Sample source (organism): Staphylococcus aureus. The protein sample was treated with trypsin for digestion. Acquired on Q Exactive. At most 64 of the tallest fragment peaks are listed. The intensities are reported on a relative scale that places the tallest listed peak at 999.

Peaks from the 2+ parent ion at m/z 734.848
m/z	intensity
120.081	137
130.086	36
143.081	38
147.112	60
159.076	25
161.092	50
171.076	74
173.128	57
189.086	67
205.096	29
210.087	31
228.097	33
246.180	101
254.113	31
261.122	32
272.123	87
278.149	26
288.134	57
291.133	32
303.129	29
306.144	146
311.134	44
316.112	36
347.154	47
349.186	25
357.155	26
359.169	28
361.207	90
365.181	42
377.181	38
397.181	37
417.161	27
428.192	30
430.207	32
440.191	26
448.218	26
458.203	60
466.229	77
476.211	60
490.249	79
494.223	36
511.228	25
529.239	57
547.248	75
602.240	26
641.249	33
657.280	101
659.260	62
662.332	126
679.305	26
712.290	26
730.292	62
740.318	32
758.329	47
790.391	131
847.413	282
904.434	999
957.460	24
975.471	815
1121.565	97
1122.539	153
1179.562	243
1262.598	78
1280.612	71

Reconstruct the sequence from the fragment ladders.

The neutral mass is 1467.681 Da for the 2+ precursor at m/z 734.848.

The y series goes from the C-terminus, and its starting value is water plus a proton (19.018):
y1 147.112: +128.094 = K
y2 246.180: +99.068 = V
y3 361.207: +115.027 = D
y4 490.249: +129.042 = E
y6 662.332: +172.083 = a mass that would fit A + T
y 790.391: +128.059 = a mass that would fit Q, or A + G
y 847.413: +57.022 = G
y 904.434: +57.021 = G
y 975.471: +71.037 = A
y 1122.539: +147.068 = F
y 1179.562: +57.023 = G
y 1280.612: +101.050 = T
Taking the last y ion from MH+ leaves 188.08 = a mass that would fit G + M, or S + T

b ladder, starting at 1.007 for a proton, read from the N-terminus:
b2 189.086: +188.079 = a mass that would fit G + M, or S + T
b4 347.154: +158.068 = a mass that would fit A + S, or G + T
b5 494.223: +147.069 = F
b 679.305: +185.082 = a mass that would fit A + N, or G + Q

Result: <gap 188.079>TGFAGG<gap 128.059><gap 172.083>EDVK, incomplete where a mass is shown.

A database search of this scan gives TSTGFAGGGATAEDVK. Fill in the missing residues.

188.079: TS, 188.080 by calculation
128.059: GA, 128.059 by calculation
172.083: TA, 172.085 by calculation
Its calculated mass is 1467.684 Da, and the precursor gives 1467.681.

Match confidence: 0.99
What each peak is: 120.08 [immonium F], 130.09 [y1-NH3], 147.11 [y1], 159.08 [internal TG], 161.09 [a2], 171.08 [b2-H2O], 189.09 [b2], 205.10 [internal GF], 246.18 [y2], 272.12 [b3-H2O], 288.13 [internal TGF-H2O], 306.14 [internal TGF], 316.11 [internal AED], 347.15 [b4], 361.21 [y3], 377.18 [internal TGFA], 417.16 [internal TAED], 466.23 [a5], 476.21 [b5-H2O], 490.25 [y4], 494.22 [b5], 547.25 [b6-H2O], 662.33 [y6], 679.31 [b8], 790.39 [y8], 847.41 [y9], 904.43 [y10], 957.46 [y11-H2O], 975.47 [y11], 1122.54 [y12], 1179.56 [y13], 1262.60 [y14-H2O], 1280.61 [y14]